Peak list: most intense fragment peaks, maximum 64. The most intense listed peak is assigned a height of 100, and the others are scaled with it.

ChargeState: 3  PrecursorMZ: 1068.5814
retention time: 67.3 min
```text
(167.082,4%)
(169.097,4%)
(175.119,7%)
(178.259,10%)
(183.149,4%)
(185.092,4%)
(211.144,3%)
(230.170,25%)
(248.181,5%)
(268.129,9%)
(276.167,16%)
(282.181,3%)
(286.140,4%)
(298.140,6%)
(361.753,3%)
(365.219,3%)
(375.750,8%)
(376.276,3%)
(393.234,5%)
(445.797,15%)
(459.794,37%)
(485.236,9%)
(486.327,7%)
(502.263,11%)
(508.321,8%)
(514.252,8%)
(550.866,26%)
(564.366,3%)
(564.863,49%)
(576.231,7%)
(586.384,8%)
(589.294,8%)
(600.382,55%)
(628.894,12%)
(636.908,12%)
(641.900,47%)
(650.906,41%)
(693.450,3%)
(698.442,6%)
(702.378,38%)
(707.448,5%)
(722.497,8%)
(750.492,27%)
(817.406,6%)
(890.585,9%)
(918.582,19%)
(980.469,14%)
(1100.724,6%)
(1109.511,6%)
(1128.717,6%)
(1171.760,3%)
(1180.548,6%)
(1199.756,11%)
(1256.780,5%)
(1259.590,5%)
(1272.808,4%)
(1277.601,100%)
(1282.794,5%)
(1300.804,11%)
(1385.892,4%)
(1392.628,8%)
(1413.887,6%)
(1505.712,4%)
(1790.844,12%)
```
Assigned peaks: 167.082 [PS-H2O internal], 169.097 [PA internal], 175.119 [y1], 183.149 [PL-CO internal], 185.092 [PS internal], 211.144 [PL internal], 230.170 [intact tag], 268.129 [PST-H2O internal], 276.167 [y2], 282.181 [APL internal], 286.140 [PST internal], 298.140 [PAE internal], 375.750 [b2++], 393.234 [b1], 459.794 [b4++], 485.236 [y4-NH3], 502.263 [y4], 508.321 [b5++], 514.252 [PSTLD internal], 564.863 [b6++], 576.231 [PAEYD internal], 589.294 [y5], 600.382 [b7++], 641.900 [b8-H2O++], 650.906 [b8++], 698.442 [b9-H2O++], 702.378 [y6], 707.448 [b9++], 722.497 [a2], 750.492 [b2], 817.406 [y7], 890.585 [a4], 918.582 [b4], 980.469 [y8], 1100.724 [a6], 1109.511 [y9], 1128.717 [b6], 1171.760 [a7], 1180.548 [y10], 1199.756 [b7], 1259.590 [y11-H2O], 1272.808 [a8], 1277.601 [y11], 1282.794 [b8-H2O], 1300.804 [b8], 1385.892 [a9], 1392.628 [y12], 1413.887 [b9], 1505.712 [y13], 1790.844 [y16]
Interpretation: [+229.1629]-YK[+229.1629]PAPLATLPSTLDPAEYDLSPETR
Confidence: firm
Next best: none
Modified residues: a TMT 6/10/11-plex tag on the N-terminus and a TMT 6/10/11-plex tag on K2 | Chemical formula: C140[13C]8H233N31[15N]2O45 | Calculated mass: 3202.7167 Da | Mass error: +1.8 ppm | Matched intensity: 86% | Cleavages seen: 20 of 24 | Species: Cricetulus griseus | Measured neutral mass: 3202.722 Da | Residues whose order the peaks leave open: P3-A4, P10-T12, P22-E23

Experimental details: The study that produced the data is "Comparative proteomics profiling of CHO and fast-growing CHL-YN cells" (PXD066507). The sample was taken from Cricetulus griseus. Conditions of this sample: tmt channels: CHO-K1-IgG cells, CHL-YN-IgG cells, lung tissue (triplicates); fraction: 12. The protease used was trypsin. The instrument was Orbitrap Fusion Lumos, and the fragmentation method was HCD.